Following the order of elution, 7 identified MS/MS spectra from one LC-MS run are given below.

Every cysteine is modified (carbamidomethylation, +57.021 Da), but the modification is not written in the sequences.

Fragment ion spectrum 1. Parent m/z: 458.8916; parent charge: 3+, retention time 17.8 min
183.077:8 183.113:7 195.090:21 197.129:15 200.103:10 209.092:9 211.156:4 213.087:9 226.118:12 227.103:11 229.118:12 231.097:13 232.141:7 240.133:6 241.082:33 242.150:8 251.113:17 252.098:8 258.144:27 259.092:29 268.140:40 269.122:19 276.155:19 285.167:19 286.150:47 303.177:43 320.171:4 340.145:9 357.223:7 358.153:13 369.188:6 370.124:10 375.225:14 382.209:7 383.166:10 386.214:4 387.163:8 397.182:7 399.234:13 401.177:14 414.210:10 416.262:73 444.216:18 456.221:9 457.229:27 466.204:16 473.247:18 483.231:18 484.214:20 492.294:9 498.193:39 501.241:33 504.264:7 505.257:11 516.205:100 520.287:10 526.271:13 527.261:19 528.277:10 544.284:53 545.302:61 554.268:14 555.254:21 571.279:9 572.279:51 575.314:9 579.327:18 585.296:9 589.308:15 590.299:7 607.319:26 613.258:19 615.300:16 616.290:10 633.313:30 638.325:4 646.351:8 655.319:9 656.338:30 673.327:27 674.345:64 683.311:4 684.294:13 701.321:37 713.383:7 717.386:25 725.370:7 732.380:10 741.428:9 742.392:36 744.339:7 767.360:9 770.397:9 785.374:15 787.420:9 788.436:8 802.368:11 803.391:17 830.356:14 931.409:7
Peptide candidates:
#1 QRESAEEELQR (prob. 0.99)
Peak labels: 268.14 -> b2-NH3, 285.17 -> b2, 286.15 -> y2-NH3, 303.18 -> y2, 386.21 -> a3, 397.18 -> b3-NH3, 399.23 -> y3-NH3, 414.21 -> b3, 416.26 -> y3, 444.22 -> int. RESA, 473.25 -> a4, 483.23 -> b4-H2O, 484.21 -> b4-NH3, 501.24 -> b4, 528.28 -> y4-NH3, 544.28 -> a5, 545.30 -> y4, 554.27 -> b5-H2O, 555.25 -> b5-NH3, 572.28 -> b5, 656.34 -> y5-H2O, 673.33 -> a6, 674.35 -> y5, 683.31 -> b6-H2O, 684.29 -> b6-NH3, 701.32 -> b6, 785.37 -> y6-H2O, 802.37 -> a7, 803.39 -> y6, 830.36 -> b7

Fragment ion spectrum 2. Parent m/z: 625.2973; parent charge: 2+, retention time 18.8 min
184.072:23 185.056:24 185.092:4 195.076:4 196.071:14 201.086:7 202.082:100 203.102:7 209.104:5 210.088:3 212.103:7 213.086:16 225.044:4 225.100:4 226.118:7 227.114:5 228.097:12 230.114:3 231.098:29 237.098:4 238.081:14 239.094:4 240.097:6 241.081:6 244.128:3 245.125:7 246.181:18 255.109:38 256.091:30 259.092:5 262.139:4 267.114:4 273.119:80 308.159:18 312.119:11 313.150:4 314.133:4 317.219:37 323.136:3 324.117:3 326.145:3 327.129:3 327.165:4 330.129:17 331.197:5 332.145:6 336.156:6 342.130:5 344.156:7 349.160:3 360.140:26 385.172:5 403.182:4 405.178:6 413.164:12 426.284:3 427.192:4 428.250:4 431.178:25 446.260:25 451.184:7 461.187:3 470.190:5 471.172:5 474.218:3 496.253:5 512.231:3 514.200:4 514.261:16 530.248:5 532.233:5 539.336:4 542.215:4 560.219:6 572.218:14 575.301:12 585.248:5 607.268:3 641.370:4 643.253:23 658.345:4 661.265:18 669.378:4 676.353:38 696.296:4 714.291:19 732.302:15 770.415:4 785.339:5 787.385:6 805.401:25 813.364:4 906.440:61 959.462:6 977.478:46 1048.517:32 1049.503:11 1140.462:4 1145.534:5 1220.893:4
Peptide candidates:
#1 NSAATETEEAVK (prob. 0.99)
Peak labels: 184.07 -> b2-H2O, 185.06 -> b2-NH3, 201.09 -> int. EA, 202.08 -> b2, 203.10 -> int. TE-CO, 212.10 -> int. SAA-H2O, 213.09 -> int. TE-H2O, 226.12 -> int. AAT-H2O, 230.11 -> int. SAA, 231.10 -> int. TE, 241.08 -> int. EE-H2O, 244.13 -> int. AAT, 245.13 -> a3, 246.18 -> y2, 255.11 -> b3-H2O, 256.09 -> b3-NH3, 259.09 -> int. EE, 273.12 -> b3, 312.12 -> int. EEA-H2O, 314.13 -> int. TET-H2O, 317.22 -> y3, 326.15 -> b4-H2O, 327.13 -> b4-NH3, 330.13 -> int. EEA, 332.15 -> int. TET, 342.13 -> int. ETE-H2O, 344.16 -> b4, 360.14 -> int. ETE, 403.18 -> int. ATET, 427.19 -> b5-H2O, 428.25 -> y4-H2O, 431.18 -> int. TEEA, 446.26 -> y4, 461.19 -> int. TETE, 575.30 -> y5, 658.35 -> y6-H2O, 676.35 -> y6, 787.39 -> y7-H2O, 805.40 -> y7, 906.44 -> y8, 959.46 -> y9-H2O, 977.48 -> y9, 1048.52 -> y10

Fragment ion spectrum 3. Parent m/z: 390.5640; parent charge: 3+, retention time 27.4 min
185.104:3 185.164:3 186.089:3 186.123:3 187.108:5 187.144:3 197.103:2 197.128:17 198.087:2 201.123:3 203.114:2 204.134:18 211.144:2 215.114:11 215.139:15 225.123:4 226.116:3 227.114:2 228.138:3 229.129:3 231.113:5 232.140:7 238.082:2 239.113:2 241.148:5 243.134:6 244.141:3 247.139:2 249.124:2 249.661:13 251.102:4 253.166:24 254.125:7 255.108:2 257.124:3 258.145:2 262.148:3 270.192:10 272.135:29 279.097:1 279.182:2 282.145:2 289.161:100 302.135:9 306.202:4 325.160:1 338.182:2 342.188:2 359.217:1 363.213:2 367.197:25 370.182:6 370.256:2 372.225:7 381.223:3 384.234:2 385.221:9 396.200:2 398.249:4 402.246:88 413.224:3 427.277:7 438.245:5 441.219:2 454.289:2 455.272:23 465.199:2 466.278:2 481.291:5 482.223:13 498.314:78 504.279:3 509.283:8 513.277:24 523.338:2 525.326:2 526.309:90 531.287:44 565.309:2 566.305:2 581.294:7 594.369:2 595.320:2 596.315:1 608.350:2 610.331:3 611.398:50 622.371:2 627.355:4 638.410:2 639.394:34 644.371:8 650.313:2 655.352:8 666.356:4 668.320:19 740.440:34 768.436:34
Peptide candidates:
#1 IRQGALEIGGR (prob. 0.99)
Peak labels: 186.09 -> int. QG, 215.11 -> y2-NH3, 215.14 -> int. LE-CO, 225.12 -> int. LE-H2O, 228.14 -> b4^2, 232.14 -> y2, 243.13 -> int. LE, 253.17 -> b2-NH3, 257.12 -> int. QGA, 270.19 -> b2, 272.14 -> y3-NH3, 289.16 -> y3, 342.19 -> int. RQG, 370.26 -> a3, 381.22 -> b3-NH3, 384.23 -> y4-H2O, 385.22 -> y4-NH3, 398.25 -> b3, 402.25 -> y4, 413.22 -> int. RQGA, 427.28 -> a4, 438.25 -> b4-NH3, 455.27 -> b4, 498.31 -> a5, 509.28 -> b5-NH3, 513.28 -> y5-H2O, 526.31 -> b5, 531.29 -> y5, 611.40 -> a6, 622.37 -> b6-NH3, 639.39 -> b6, 644.37 -> y6, 740.44 -> a7, 768.44 -> b7

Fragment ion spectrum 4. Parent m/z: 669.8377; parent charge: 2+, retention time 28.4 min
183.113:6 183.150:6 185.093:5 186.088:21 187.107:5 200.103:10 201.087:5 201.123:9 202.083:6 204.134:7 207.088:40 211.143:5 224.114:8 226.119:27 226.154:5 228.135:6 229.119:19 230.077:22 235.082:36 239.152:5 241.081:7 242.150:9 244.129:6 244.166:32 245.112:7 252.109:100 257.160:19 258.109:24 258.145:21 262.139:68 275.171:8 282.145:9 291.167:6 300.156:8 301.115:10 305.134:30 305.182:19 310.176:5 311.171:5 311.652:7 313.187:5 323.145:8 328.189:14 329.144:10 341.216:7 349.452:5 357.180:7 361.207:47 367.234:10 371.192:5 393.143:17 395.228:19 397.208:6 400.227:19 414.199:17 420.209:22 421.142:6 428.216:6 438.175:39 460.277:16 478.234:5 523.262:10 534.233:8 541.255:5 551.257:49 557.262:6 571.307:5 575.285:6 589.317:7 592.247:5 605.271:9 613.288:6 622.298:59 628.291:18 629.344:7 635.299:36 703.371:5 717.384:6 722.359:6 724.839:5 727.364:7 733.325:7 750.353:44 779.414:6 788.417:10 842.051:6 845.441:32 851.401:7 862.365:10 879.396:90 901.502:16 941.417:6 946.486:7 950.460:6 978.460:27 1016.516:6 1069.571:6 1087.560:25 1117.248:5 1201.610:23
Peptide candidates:
#1 HNADLAQEVVDK (prob. 0.99)
Peak labels: 186.09 -> int. NA, 200.10 -> int. AQ, 201.12 -> int. DL-CO, 224.11 -> a2, 229.12 -> int. DL, 235.08 -> b2-NH3, 244.13 -> y2-H2O, 245.11 -> y2-NH3, 252.11 -> b2, 258.11 -> int. QE, 262.14 -> y2, 300.16 -> int. ADL, 301.12 -> int. NAD, 305.13 -> b3-H2O, 310.18 -> int. EVV-H2O, 311.65 -> b6^2, 313.19 -> int. LAQ, 323.15 -> b3, 328.19 -> int. EVV, 329.14 -> int. AQE, 357.18 -> int. QEV, 361.21 -> y3, 371.19 -> int. ADLA, 414.20 -> int. NADL, 421.14 -> b4-NH3, 428.22 -> int. DLAQ, 438.18 -> b4, 460.28 -> y4, 523.26 -> a5, 534.23 -> b5-NH3, 551.26 -> b5, 571.31 -> y5-H2O, 589.32 -> y5, 605.27 -> b6-NH3, 622.30 -> b6, 717.38 -> y6, 722.36 -> a7, 733.33 -> b7-NH3, 750.35 -> b7, 788.42 -> y7, 851.40 -> a8, 862.37 -> b8-NH3, 879.40 -> b8, 901.50 -> y8, 978.46 -> b9, 1016.52 -> y9, 1069.57 -> y10-H2O, 1087.56 -> y10, 1201.61 -> y11

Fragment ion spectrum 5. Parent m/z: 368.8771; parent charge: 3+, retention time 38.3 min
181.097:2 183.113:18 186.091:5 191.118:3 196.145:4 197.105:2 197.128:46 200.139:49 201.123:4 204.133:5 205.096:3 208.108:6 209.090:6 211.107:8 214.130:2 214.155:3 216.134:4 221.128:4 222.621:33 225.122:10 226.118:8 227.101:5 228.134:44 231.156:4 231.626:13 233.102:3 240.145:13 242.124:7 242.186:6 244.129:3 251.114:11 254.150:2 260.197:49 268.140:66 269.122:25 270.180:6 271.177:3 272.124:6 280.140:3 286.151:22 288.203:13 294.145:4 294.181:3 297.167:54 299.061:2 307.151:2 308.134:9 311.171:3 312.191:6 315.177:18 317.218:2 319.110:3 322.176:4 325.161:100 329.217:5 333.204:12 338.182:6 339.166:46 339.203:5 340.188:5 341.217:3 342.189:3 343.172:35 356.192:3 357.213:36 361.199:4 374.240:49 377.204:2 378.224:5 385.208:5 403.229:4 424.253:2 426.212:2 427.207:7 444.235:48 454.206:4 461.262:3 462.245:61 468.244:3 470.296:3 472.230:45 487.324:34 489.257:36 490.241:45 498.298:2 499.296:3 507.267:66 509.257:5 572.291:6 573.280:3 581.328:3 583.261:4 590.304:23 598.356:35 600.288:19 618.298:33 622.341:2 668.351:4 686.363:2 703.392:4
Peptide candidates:
#1 ERGFQINLK (prob. 0.99)
Peak labels: 200.14 -> int. IN-CO, 205.10 -> int. GF, 214.13 -> int. RG, 228.13 -> int. IN, 242.19 -> y2-H2O, 260.20 -> y2, 268.14 -> b2-H2O, 269.12 -> b2-NH3, 286.15 -> b2, 315.18 -> a3, 325.16 -> b3-H2O, 341.22 -> int. INL, 343.17 -> b3, 356.19 -> int. QIN, 357.21 -> y3-NH3, 361.20 -> int. RGF, 374.24 -> y3, 462.25 -> a4, 470.30 -> y4-NH3, 472.23 -> b4-H2O, 487.32 -> y4, 489.26 -> int. RGFQ, 490.24 -> b4, 590.30 -> a5, 598.36 -> y5-NH3, 600.29 -> b5-H2O, 618.30 -> b5

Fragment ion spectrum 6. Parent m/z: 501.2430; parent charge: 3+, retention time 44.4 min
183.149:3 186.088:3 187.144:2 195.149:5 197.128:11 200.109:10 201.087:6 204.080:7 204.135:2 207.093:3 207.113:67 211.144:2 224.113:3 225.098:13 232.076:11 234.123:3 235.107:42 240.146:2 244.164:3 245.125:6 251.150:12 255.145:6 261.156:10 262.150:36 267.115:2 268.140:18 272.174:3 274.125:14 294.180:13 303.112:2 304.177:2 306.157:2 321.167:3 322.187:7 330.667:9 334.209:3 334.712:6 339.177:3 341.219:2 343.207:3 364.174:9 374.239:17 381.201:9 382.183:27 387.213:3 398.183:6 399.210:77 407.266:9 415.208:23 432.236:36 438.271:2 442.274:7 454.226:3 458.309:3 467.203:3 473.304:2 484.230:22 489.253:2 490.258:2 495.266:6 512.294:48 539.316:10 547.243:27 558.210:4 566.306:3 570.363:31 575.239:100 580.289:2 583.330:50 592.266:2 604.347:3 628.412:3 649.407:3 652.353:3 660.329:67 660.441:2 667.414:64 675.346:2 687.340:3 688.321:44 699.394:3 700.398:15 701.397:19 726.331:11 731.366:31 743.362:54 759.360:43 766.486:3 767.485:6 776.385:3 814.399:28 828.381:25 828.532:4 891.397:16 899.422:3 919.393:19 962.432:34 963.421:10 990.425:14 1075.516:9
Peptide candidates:
#1 [Gln->pyro-Glu]-QRFCIACAIHSR (prob. 0.99)
Peak labels: 200.11 -> y3^2, 204.08 -> int. AC-CO, 225.10 -> int. HS, 232.08 -> int. AC, 240.15 -> a2, 245.13 -> y2-NH3, 251.15 -> int. IH, 262.15 -> y2, 268.14 -> b2, 303.11 -> int. ACA, 304.18 -> int. RF, 322.19 -> int. AIH, 381.20 -> y3-H2O, 382.18 -> y3-NH3, 387.21 -> a3, 398.18 -> b3-NH3, 399.21 -> y3, 415.21 -> b3, 495.27 -> y4-NH3, 512.29 -> y4, 547.24 -> a4, 558.21 -> b4-NH3, 566.31 -> y5-NH3, 575.24 -> b4, 583.33 -> y5, 660.33 -> a5, 688.32 -> b5, 726.33 -> y6-NH3, 731.37 -> a6, 743.36 -> y6, 759.36 -> b6, 814.40 -> y7, 891.40 -> a7, 919.39 -> b7, 962.43 -> a8, 990.43 -> b8

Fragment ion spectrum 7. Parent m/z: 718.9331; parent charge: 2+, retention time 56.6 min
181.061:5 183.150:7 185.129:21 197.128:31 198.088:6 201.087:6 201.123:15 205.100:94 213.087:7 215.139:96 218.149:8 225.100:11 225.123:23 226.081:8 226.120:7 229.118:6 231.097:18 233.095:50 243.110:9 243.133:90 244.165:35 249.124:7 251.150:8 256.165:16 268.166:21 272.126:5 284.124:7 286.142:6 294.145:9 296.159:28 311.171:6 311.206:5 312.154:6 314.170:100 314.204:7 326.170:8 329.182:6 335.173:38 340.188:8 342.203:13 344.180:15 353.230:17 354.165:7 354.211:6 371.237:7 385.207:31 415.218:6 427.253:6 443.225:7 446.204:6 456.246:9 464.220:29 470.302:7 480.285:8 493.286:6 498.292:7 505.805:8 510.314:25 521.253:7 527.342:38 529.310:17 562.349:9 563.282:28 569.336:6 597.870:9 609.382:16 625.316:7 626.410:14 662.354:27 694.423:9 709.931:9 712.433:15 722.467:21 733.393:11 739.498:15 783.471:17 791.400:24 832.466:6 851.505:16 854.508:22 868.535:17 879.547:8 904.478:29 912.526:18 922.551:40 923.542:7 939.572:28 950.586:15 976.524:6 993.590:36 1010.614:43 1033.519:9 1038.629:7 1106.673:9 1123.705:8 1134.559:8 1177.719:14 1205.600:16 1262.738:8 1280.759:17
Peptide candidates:
#1 ELALAAELVPVRR (prob. 0.99)
Peak labels: 185.13 -> int. LA, 197.13 -> int. VP, 201.09 -> int. AE, 215.14 -> a2, 225.12 -> b2-H2O, 243.13 -> b2, 256.17 -> int. ALA, 272.13 -> int. AAE, 296.16 -> b3-H2O, 314.17 -> b3, 342.20 -> int. ELV, 353.23 -> int. PVR, 385.21 -> int. LAAE, 427.25 -> b4, 480.29 -> b5-H2O, 498.29 -> b5, 505.81 -> y9^2, 510.31 -> y4-NH3, 527.34 -> y4, 562.35 -> y10^2, 569.34 -> b6, 597.87 -> y11^2, 609.38 -> y5-NH3, 626.41 -> y5, 709.93 -> p-H2O^2, 722.47 -> y6-NH3, 739.50 -> y6, 851.51 -> y7-NH3, 868.54 -> y7, 922.55 -> y8-NH3, 939.57 -> y8, 993.59 -> y9-NH3, 1010.61 -> y9, 1106.67 -> y10-NH3, 1123.71 -> y10, 1177.72 -> y11-NH3, 1262.74 -> b12

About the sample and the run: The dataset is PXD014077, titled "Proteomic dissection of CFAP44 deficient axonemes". The specimen is from Leishmania mexicana MHOM/GT/2001/U1103. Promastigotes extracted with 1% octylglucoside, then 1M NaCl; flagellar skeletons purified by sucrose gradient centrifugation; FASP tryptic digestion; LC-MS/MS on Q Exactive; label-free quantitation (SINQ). Conditions of this sample: strain: MHOM/GT/2001/U1103 Cas9 T7; material: flagellar skeletons (axonemes) of promastigotes; genotype: parental (Cas9 T7); extract: detergent- and salt-insoluble flagellar skeleton fraction. The protein sample was treated with trypsin for digestion. The measurements used Q Exactive as the mass spectrometer and HCD for fragmentation.